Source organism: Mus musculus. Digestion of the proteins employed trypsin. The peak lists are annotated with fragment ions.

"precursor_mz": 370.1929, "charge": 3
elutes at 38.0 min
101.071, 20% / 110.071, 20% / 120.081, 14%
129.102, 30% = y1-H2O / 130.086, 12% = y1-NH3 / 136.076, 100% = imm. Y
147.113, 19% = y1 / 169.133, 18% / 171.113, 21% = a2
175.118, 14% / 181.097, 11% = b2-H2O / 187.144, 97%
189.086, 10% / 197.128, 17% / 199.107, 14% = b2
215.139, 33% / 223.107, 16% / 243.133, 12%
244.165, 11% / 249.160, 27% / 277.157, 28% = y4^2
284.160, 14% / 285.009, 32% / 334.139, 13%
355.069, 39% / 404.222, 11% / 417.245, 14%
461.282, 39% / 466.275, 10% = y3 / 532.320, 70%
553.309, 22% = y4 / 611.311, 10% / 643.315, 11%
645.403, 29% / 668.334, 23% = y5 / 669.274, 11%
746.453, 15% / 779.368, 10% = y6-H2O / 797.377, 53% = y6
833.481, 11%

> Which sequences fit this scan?
PTIEDSYRK (0.99)

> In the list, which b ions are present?
b2.

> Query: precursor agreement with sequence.
m/z (calc) = 370.1926; error = +0.7 ppm.

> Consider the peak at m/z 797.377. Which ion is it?
You are looking at y6 at m/z 797.377, which corresponds to the last 6 residues (EDSYRK), charge 1+.